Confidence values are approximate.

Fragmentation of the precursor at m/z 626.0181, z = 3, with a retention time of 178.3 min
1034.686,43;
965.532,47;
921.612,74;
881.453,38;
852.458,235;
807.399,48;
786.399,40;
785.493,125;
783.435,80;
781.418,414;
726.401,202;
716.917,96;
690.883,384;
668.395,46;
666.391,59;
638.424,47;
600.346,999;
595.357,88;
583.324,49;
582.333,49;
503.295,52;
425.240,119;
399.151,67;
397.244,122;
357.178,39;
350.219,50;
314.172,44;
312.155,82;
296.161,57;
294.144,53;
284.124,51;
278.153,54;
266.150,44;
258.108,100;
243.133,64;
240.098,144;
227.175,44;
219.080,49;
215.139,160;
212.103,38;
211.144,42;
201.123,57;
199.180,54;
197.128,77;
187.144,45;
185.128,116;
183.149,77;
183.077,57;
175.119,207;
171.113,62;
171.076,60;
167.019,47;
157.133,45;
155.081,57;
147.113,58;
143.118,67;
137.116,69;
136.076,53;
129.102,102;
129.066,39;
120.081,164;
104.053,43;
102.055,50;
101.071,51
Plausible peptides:
1. (-17.03)-QSLLAPLRLDADPSLQR | high, 90%
Modifications: cyclisation to pyroglutamate on the N-terminus | Molecular formula: C82H138N24O26 | Theoretical neutral mass: 1875.0214 Da | Share of listed intensity explained: 43% | Species: Homo sapiens | Neutral mass: 1875.032 Da | Order taken from the database: Q1-L3, P6-D12, S14-Q16
Labelled peaks: 175.12 is y1 | 503.30 is y4 | 600.35 is y5 | 690.88 is y12++ | 726.40 is y13++ | 312.16 is b3 | 425.24 is b4 | 582.33 is y5-H2O | 583.32 is y5-NH3 | 294.14 is b3-H2O | 171.08 is a2 | 397.24 is a4 | 284.12 is internal ADP | 399.15 is internal DADP | 595.36 is internal PLRLD | 666.39 is internal PLRLDA | 101.07 is Imm-Q

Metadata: Sample from Homo sapiens. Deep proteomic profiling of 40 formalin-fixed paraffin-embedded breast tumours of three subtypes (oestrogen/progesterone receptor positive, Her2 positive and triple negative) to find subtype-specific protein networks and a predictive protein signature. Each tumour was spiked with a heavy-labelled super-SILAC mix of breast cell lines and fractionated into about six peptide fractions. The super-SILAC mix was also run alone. The sample: material: breast tumour tissue (FFPE) spiked with super-SILAC mix. Fragmentation type: HCD.